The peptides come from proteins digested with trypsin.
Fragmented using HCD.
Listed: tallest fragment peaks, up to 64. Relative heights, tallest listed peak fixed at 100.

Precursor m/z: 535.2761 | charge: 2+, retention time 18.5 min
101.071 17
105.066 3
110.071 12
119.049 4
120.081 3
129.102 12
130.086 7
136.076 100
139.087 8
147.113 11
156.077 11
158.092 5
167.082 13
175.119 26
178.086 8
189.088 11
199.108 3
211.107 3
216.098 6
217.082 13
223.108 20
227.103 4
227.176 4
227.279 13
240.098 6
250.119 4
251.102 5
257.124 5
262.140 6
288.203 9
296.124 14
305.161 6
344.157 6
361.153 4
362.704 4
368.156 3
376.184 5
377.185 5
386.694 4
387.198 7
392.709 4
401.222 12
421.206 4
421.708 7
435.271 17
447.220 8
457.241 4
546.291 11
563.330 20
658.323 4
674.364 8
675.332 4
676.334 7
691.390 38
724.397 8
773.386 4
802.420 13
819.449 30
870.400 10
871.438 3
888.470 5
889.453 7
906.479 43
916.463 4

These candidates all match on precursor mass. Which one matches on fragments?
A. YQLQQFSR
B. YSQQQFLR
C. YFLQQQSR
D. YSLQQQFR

Best fit: B

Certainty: very strong
Ion assignments: imm Q = 101.071, imm F = 120.081, imm Y = 136.076, y1-NH3 = 158.092, y1 = 175.119, internal SQ = 216.098, a2 = 223.108, b2 = 251.102, internal QQ = 257.124, y2 = 288.203, internal SQQ = 344.157, b3-H2O = 361.153, y3 = 435.271, y4 = 563.330, y5-NH3 = 674.364, y5 = 691.390, y6-NH3 = 802.420, y6 = 819.449, y7-H2O = 888.470, y7-NH3 = 889.453, y7 = 906.479